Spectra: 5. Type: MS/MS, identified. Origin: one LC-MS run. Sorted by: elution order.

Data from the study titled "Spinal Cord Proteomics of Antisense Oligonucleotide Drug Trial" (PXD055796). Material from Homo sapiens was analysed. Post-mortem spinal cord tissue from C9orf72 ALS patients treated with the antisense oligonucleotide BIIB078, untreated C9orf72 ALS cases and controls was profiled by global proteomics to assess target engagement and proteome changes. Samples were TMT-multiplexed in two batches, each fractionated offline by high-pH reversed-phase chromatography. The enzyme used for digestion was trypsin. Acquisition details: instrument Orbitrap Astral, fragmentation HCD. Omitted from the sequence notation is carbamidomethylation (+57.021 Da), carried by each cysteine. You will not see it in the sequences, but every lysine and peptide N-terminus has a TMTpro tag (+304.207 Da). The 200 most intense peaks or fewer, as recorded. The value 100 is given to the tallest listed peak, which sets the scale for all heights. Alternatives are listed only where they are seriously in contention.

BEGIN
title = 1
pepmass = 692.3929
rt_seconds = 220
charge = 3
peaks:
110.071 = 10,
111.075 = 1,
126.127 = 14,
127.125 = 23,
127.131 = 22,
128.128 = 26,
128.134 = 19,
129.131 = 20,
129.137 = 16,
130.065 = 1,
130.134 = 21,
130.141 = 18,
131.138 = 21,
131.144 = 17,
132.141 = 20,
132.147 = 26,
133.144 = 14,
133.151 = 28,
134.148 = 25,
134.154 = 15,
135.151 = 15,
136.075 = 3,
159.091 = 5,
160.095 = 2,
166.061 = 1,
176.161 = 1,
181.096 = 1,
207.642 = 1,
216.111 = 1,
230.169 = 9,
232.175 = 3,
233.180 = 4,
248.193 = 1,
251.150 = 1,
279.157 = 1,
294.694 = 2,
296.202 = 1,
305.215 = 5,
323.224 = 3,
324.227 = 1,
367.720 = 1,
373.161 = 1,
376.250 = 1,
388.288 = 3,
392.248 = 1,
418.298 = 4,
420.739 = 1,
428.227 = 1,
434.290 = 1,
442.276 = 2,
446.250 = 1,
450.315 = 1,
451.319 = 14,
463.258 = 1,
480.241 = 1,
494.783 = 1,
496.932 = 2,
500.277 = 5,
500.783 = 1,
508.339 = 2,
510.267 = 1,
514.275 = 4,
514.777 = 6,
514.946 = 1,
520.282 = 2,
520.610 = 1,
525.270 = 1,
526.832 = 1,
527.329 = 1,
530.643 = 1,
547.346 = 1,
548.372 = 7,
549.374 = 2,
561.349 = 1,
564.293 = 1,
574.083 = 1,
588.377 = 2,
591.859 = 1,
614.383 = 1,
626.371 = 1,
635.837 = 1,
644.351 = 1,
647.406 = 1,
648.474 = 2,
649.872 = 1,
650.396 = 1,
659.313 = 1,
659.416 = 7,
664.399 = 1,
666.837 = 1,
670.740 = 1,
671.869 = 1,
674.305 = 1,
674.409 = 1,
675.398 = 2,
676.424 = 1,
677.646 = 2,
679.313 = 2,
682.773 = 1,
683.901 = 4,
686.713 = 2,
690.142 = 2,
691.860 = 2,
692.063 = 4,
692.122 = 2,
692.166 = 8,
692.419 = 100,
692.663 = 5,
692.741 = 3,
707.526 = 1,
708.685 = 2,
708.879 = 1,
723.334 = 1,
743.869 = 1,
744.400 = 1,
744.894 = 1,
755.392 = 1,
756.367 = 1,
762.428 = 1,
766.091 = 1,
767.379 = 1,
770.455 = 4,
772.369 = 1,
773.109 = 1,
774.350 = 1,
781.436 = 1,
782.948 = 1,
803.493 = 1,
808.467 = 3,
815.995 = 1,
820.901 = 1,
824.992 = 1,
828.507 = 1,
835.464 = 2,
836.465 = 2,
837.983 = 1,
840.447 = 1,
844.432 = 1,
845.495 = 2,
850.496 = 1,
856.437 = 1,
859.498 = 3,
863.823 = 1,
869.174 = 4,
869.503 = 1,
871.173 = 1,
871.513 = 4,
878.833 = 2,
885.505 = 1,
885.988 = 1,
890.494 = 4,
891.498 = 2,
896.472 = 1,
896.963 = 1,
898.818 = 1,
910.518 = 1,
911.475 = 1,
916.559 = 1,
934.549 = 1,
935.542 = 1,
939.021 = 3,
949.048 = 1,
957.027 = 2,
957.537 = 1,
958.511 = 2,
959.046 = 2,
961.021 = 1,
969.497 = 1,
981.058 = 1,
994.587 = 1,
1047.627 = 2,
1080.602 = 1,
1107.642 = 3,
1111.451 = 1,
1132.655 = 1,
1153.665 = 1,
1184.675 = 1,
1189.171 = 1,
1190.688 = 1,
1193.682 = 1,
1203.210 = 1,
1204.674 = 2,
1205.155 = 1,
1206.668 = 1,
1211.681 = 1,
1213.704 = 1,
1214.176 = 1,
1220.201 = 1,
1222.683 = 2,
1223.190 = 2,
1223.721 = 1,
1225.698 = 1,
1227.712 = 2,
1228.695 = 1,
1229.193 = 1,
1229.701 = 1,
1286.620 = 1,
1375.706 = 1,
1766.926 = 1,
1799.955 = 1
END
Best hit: IEQSQHLFQAHK via the M+1 peak (prob. 0.99)
Backbone bonds with an ion: 11 of 11
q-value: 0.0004
Taxon: Homo sapiens
Residues whose order the peaks leave open: none
Labelled peaks:
y1	451.319
y2	588.377
y2(2+)	294.694
y3	659.416
y5	934.549
y6	1047.627
y7	1184.675
b1	418.298
b2	547.346
b3	675.398
b4	762.428
b5	890.494
b6(2+)	514.275
b8(2+)	644.351
y1-17	434.290
y4-17	770.455
b8-17(2+)	635.837
a3	647.406
parent(3+)	692.063
Imm-H	110.071
cleaved tag	305.215
reporter ion	126.127
reporter ion	127.125
reporter ion	127.131
reporter ion	128.128
reporter ion	128.134
reporter ion	129.131
reporter ion	129.137
reporter ion	130.134
reporter ion	130.141
reporter ion	131.138
reporter ion	131.144
reporter ion	132.141
reporter ion	132.147
reporter ion	133.144
reporter ion	133.151
reporter ion	134.148
reporter ion	134.154
reporter ion	135.151
Imm-H+i	111.075
b6(2+)+i	514.777
b5+i	891.498

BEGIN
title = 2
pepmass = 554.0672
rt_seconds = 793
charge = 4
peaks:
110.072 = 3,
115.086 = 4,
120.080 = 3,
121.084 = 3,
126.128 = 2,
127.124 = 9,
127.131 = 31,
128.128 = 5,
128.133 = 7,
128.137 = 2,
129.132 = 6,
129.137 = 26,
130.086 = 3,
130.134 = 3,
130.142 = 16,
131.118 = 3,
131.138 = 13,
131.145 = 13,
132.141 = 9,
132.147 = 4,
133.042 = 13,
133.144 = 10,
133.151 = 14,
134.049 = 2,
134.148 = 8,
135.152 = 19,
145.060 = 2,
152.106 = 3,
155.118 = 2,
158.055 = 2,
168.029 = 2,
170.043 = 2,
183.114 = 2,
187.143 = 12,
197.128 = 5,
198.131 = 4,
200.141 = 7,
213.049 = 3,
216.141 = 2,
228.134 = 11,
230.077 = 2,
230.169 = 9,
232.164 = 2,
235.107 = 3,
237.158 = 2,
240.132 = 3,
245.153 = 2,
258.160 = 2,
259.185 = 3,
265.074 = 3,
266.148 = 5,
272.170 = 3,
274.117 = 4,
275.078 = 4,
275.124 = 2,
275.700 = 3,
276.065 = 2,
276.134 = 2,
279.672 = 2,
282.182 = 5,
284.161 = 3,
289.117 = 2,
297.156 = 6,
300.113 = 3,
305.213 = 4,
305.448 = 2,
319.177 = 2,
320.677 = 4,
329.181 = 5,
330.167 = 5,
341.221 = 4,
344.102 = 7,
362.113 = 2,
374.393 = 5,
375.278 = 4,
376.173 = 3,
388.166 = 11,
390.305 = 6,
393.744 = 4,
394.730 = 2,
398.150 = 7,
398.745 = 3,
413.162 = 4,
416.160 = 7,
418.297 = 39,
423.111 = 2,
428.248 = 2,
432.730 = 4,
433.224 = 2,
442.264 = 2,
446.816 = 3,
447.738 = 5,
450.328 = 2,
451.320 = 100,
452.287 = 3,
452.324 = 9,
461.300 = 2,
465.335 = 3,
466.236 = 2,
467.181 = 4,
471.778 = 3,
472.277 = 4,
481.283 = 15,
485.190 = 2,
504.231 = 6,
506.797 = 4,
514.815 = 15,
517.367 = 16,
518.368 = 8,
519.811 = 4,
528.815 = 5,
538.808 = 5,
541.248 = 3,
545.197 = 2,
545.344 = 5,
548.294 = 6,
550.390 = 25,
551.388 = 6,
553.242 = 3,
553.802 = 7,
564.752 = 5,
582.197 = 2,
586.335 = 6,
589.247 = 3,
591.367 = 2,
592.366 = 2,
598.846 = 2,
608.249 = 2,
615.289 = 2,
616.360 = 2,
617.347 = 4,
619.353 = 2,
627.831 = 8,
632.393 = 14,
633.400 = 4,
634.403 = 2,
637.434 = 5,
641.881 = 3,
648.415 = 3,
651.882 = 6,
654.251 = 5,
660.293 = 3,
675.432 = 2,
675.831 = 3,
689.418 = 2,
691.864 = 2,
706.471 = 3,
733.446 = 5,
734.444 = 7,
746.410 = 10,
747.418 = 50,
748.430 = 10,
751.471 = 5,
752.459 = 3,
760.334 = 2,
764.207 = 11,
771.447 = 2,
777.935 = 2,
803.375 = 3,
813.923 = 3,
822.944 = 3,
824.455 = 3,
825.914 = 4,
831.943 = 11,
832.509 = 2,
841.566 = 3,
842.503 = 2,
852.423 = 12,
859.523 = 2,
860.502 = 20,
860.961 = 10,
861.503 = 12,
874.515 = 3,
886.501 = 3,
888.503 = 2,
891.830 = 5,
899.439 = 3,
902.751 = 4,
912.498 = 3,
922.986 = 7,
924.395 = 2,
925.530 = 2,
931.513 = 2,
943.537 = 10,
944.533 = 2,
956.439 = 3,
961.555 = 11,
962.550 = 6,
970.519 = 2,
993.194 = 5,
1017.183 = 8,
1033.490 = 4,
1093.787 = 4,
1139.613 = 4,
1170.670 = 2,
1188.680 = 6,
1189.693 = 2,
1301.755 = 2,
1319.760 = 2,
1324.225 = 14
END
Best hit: IVDDLTINLCNSVK via the M+1 peak (prob. 0.99)
Backbone bonds with an ion: 11 of 13
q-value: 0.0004
Taxon: Homo sapiens
Residues whose order the peaks leave open: I7-N8, N11-S12
Labelled peaks:
y1	451.320
y2	550.390
y2(2+)	275.700
y4	751.471
b1	418.297
b2	517.367
b3	632.393
b4	747.418
b5	860.502
b6	961.555
b8	1188.680
b9	1301.755
y4-18	733.446
y4-17	734.444
y5-17(2+)	447.738
y8-18(2+)	617.347
b5-18	842.503
b6-18	943.537
b8-18	1170.670
a1	390.305
a5	832.509
internal IN-28	200.141
internal IN	228.134
internal CN	275.078
internal TIN	329.181
internal DLT	330.167
internal INL	341.221
internal CNS-18	344.102
internal CNS	362.113
internal NLC	388.166
internal LTIN	442.264
Imm-C(cam)	133.042
cleaved tag	305.213
reporter ion	126.128
reporter ion	127.124
reporter ion	127.131
reporter ion	128.128
reporter ion	128.133
reporter ion	128.137
reporter ion	129.132
reporter ion	129.137
reporter ion	130.134
reporter ion	130.142
reporter ion	131.138
reporter ion	131.145
reporter ion	132.141
reporter ion	132.147
reporter ion	133.144
reporter ion	133.151
reporter ion	134.148
reporter ion	135.152
y1+i	452.324
b2+i	518.368
b3+i	633.400
b3+2i	634.403
b5+i	861.503
b6-18+i	944.533
b6+i	962.550
b8+i	1189.693

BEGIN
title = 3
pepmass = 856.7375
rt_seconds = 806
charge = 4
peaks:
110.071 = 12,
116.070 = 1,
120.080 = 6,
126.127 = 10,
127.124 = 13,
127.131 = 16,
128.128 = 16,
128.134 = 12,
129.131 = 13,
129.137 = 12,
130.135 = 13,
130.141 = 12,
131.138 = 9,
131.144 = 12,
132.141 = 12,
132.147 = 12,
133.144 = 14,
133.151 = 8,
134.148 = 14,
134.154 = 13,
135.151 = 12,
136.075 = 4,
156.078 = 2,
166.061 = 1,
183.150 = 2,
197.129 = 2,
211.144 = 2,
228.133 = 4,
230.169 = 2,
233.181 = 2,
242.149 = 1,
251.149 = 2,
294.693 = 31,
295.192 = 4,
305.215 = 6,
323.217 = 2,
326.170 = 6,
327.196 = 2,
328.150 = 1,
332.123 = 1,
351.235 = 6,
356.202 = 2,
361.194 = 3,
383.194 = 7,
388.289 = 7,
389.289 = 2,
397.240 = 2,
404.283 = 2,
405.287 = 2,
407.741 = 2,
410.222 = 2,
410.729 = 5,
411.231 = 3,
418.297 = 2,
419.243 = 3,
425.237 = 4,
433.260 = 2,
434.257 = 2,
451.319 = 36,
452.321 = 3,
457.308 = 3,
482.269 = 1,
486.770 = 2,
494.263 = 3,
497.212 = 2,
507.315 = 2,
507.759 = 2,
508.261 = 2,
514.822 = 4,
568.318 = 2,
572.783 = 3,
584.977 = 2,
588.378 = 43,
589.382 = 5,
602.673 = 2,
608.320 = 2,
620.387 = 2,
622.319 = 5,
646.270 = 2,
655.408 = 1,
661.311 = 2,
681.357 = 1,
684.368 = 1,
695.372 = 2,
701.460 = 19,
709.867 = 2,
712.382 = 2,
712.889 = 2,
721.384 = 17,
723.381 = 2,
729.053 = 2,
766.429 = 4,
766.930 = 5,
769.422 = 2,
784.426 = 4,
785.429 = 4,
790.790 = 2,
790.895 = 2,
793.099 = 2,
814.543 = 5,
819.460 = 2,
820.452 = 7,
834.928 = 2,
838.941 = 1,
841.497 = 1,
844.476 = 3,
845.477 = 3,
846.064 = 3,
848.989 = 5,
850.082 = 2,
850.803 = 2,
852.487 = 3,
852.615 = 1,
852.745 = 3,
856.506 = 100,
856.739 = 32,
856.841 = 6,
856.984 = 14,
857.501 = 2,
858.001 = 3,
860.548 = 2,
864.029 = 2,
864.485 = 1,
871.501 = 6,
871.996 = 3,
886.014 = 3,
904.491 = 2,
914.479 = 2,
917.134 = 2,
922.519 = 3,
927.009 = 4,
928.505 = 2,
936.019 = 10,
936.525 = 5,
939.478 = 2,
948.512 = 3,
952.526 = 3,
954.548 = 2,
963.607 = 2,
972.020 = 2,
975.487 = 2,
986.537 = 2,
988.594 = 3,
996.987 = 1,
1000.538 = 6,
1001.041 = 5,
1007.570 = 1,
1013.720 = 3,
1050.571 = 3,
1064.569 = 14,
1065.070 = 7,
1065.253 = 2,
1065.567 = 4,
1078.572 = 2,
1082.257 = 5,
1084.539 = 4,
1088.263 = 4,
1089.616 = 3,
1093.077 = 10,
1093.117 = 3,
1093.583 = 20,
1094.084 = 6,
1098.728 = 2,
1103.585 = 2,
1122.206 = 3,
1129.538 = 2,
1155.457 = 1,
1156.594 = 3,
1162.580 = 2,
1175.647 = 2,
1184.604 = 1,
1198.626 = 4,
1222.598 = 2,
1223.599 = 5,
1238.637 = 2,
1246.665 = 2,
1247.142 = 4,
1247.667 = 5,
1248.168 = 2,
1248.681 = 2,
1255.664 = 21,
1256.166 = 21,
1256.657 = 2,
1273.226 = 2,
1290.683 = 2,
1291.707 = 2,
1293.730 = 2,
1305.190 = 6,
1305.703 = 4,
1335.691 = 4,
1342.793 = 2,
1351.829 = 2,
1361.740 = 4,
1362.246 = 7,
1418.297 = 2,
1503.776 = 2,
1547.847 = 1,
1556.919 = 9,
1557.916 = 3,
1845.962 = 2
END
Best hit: GMEVVQLNLSRPIEEQGPLDVIIHK via the M+1 peak (prob. 0.99)
Backbone bonds with an ion: 17 of 24
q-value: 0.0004
Taxon: Homo sapiens
Residues whose order the peaks leave open: G1-E3, L7-N8, L9-R11, P12-I13, P18-L19
Labelled peaks:
y1	451.319
y2	588.378
y2(2+)	294.693
y3	701.460
y3(2+)	351.235
y4	814.543
y5(2+)	457.308
y6(2+)	514.822
b3	622.319
b4	721.384
b5	820.452
b6	948.512
b8	1175.647
b11(2+)	766.429
b13(2+)	871.501
b14(2+)	936.019
b15(2+)	1000.538
b16(2+)	1064.569
b17(2+)	1093.077
b20(2+)	1255.664
b21(2+)	1305.190
b22(2+)	1361.740
b23(2+)	1418.297
y20-17(2+)	1293.730
b14-18(2+)	927.009
b20-18(2+)	1246.665
b20-17(2+)	1247.142
internal PI-28	183.150
internal PI	211.144
internal VQ	228.133
internal QL	242.149
internal IH	251.149
internal PLD	326.170
internal GPLD	383.194
internal PLDV	425.237
Imm-H	110.071
cleaved tag	305.215
reporter ion	126.127
reporter ion	127.124
reporter ion	127.131
reporter ion	128.128
reporter ion	128.134
reporter ion	129.131
reporter ion	129.137
reporter ion	130.135
reporter ion	130.141
reporter ion	131.138
reporter ion	131.144
reporter ion	132.141
reporter ion	132.147
reporter ion	133.144
reporter ion	133.151
reporter ion	134.148
reporter ion	134.154
reporter ion	135.151
y2(2+)+i	295.192
y1+i	452.321
y2+i	589.382
b11(2+)+i	766.930
b13(2+)+i	871.996
b14(2+)+i	936.525
b15(2+)+i	1001.041
b16(2+)+i	1065.070
b16(2+)+2i	1065.567
b17(2+)+i	1093.583
b17(2+)+2i	1094.084
b20(2+)+i	1256.166
b20(2+)+2i	1256.657
b21(2+)+i	1305.703
b22(2+)+i	1362.246

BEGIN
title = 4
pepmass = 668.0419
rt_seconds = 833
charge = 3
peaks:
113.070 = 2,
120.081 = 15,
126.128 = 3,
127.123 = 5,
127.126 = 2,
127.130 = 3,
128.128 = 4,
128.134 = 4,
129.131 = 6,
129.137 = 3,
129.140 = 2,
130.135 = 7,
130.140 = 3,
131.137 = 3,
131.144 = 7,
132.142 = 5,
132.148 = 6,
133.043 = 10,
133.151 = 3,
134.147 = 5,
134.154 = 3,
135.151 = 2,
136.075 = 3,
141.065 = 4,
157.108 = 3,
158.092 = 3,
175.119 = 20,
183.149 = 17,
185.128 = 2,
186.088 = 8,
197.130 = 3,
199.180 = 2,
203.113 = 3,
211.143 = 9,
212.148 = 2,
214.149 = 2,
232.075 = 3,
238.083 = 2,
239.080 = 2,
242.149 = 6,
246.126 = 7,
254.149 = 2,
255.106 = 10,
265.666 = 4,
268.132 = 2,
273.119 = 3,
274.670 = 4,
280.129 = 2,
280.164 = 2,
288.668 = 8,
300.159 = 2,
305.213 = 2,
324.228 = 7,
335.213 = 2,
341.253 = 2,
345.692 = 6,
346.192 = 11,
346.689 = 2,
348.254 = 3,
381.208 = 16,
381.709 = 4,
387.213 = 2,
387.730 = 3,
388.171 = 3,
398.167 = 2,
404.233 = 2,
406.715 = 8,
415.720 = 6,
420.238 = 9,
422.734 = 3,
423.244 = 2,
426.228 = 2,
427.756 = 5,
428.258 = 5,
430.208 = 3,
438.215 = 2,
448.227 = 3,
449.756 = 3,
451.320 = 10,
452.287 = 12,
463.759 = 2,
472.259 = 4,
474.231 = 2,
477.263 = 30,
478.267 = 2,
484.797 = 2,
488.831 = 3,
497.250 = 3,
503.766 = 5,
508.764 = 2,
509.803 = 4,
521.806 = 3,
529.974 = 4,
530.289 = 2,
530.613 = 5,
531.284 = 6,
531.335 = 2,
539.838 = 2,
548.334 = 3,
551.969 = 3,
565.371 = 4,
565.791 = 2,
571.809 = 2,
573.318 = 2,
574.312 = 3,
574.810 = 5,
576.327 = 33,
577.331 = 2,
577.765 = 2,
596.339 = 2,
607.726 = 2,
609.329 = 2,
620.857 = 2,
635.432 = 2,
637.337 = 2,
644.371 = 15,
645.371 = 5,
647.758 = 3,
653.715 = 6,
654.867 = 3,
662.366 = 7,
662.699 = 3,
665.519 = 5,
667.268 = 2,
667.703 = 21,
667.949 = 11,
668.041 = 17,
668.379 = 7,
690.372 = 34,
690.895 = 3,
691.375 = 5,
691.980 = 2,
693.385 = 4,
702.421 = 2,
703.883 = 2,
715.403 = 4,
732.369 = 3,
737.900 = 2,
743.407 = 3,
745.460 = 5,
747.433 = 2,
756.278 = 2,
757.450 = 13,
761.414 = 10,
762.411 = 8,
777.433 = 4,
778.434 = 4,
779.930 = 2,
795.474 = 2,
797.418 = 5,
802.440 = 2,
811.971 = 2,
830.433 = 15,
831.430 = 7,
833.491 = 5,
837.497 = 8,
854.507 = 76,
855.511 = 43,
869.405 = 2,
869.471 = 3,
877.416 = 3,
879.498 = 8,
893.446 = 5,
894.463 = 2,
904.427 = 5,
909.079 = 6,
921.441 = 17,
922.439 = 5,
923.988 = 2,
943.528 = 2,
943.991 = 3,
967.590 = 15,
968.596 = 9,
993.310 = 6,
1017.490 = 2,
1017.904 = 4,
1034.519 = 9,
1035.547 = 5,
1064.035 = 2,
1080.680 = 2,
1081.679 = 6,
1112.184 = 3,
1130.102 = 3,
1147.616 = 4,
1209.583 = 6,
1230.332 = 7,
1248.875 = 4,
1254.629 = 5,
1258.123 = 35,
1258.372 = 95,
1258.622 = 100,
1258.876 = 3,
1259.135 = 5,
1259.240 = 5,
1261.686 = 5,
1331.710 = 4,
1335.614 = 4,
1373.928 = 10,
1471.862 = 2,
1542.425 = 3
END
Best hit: DGVNACILPLLQIDR via the M+1 peak (prob. 0.99)
Backbone bonds with an ion: 12 of 14
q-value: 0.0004
Taxon: Homo sapiens
Residues whose order the peaks leave open: Q12-D14
Labelled peaks:
y1	175.119
y4	531.284
y5	644.371
y6	757.450
y7	854.507
y7(2+)	427.756
y8	967.590
y9	1080.680
y10(2+)	620.857
b1	420.238
b2	477.263
b3	576.327
b4	690.372
b5	761.414
b6	921.441
b7	1034.519
b8	1147.616
y1-18	157.108
y1-17	158.092
y2-17	273.119
b5-18	743.407
b6-17	904.427
b7-17	1017.490
a3	548.334
a6	893.446
parent(3+)	667.703
internal ILP	324.228
internal PLLQ	452.287
internal PLLQI	565.371
Imm-C(cam)	133.043
cleaved tag	305.213
reporter ion	126.128
reporter ion	127.123
reporter ion	127.126
reporter ion	127.130
reporter ion	128.128
reporter ion	128.134
reporter ion	129.131
reporter ion	129.137
reporter ion	129.140
reporter ion	130.135
reporter ion	130.140
reporter ion	131.137
reporter ion	131.144
reporter ion	132.142
reporter ion	132.148
reporter ion	133.151
reporter ion	134.147
reporter ion	134.154
reporter ion	135.151
y7(2+)+i	428.258
b2+i	478.267
b3+i	577.331
y5+i	645.371
parent(3+)+i	668.041
parent(3+)+2i	668.379
b4+i	691.375
b5+i	762.411
y7+i	855.511
b6+i	922.439
y8+i	968.596
y9+i	1081.679

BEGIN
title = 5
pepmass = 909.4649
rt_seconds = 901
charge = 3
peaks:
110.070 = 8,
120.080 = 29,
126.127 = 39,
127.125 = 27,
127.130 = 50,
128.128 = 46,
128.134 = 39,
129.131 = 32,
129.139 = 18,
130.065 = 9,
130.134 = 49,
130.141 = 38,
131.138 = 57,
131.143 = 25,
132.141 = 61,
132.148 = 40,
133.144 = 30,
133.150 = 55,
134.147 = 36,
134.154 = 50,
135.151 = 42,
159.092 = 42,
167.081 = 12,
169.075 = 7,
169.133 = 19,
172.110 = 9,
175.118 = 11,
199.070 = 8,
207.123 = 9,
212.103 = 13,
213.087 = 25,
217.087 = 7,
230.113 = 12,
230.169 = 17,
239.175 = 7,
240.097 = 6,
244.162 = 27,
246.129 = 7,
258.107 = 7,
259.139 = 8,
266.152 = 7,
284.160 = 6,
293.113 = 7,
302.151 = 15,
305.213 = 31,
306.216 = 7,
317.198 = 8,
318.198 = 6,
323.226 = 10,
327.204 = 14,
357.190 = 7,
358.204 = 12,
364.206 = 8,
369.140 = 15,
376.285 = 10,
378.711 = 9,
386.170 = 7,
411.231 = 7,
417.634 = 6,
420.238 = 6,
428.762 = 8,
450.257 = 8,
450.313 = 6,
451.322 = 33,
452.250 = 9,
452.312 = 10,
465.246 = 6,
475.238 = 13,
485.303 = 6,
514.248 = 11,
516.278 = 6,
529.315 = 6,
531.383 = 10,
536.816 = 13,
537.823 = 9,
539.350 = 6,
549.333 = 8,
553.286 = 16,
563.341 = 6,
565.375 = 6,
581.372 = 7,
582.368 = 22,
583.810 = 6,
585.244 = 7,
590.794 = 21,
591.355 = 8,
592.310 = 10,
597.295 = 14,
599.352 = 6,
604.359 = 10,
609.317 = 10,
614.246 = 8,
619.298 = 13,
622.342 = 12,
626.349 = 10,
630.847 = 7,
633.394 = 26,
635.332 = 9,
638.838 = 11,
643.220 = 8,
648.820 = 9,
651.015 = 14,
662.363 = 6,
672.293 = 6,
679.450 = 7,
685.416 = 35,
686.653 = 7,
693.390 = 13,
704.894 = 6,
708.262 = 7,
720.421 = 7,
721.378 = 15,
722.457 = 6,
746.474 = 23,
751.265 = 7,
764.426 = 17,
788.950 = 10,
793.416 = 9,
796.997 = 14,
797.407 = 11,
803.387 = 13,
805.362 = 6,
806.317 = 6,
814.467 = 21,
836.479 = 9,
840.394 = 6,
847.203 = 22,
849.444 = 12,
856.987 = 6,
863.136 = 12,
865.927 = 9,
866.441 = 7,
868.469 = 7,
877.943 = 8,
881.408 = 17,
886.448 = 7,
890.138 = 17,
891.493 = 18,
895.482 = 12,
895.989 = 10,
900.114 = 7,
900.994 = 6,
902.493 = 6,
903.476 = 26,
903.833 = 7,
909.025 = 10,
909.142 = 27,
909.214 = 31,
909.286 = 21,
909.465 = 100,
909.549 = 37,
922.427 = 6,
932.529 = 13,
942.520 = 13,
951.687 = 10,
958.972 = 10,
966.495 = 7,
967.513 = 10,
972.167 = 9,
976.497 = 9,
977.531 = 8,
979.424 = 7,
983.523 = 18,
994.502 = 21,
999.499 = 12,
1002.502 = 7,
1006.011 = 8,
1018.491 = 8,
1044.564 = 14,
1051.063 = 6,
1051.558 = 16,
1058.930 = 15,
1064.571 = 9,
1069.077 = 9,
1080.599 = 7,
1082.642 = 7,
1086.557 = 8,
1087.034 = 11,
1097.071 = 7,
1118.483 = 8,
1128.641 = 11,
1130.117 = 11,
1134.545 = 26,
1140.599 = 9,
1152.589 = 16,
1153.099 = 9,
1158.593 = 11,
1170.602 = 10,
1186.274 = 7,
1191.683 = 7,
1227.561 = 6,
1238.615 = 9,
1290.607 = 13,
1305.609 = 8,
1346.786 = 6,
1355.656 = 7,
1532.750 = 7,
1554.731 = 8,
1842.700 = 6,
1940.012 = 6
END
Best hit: WTECLWGIDPVSYESFK via the M+1 peak (prob. 0.85)
Backbone bonds with an ion: 9 of 16
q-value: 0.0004
Taxon: Homo sapiens
Residues whose order the peaks leave open: W1-E3, W6-D9, P10-V11, S15-F16
Labelled peaks:
y1	451.322
y3	685.416
y4	814.467
y5	977.531
y6	1064.571
y8(2+)	630.847
y12(2+)	866.441
b3	721.378
b4	881.408
b5	994.502
y2-17	581.372
y8-17(2+)	622.342
b5-18	976.497
a3	693.390
parent-17(3+)	903.476
parent(3+)	909.142
Imm-F	120.080
Imm-W	159.092
cleaved tag	305.213
reporter ion	126.127
reporter ion	127.125
reporter ion	127.130
reporter ion	128.128
reporter ion	128.134
reporter ion	129.131
reporter ion	129.139
reporter ion	130.134
reporter ion	130.141
reporter ion	131.138
reporter ion	131.143
reporter ion	132.141
reporter ion	132.148
reporter ion	133.144
reporter ion	133.150
reporter ion	134.147
reporter ion	134.154
reporter ion	135.151
cleaved tag+i	306.216